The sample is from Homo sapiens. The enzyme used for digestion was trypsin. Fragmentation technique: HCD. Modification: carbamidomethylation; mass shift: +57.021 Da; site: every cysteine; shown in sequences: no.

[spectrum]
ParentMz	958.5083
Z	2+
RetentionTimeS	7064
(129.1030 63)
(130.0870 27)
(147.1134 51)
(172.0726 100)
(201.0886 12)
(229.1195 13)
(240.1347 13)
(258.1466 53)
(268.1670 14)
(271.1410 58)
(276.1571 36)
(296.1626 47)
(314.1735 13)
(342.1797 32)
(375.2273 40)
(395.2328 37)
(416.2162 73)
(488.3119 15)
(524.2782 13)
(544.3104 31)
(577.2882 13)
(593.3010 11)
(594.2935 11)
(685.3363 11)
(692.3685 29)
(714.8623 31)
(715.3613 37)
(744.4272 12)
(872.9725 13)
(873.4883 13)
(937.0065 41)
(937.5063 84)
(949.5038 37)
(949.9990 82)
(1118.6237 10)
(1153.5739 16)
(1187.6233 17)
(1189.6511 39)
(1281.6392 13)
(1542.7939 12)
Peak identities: 172.0726 = b1; 949.9990 = precursor-NH3++; 129.1030 = y1-H2O; 271.1410 = b2; 258.1466 = y2-H2O; 147.1134 = y1; 375.2273 = y3; 715.3613 = b12++ 13C; 949.5038 = precursor-H2O++; 276.1571 = y2; 342.1797 = b3; 714.8623 = b12++; 130.0870 = y1-NH3; 1153.5739 = b10; 488.3119 = y4; 1281.6392 = b11; 229.1195 = VE internal; 577.2882 = b10++; 872.9725 = y15++; 201.0886 = EA internal; 1118.6237 = y9
Putative peptide: (carb)-QVAQQEAQRAQFLVEK
Match probability: 99%
Other contenders: none in contention
Calculated monoisotopic mass: 1914.9912 Da; Mass error: +5.7 ppm; Intensity explained: 59%; Bonds covered: 10 of 15; Protein match: Prohibitin-2 (PHB2, Q99623); Protein positions: 201-216; Protein's organism: Homo sapiens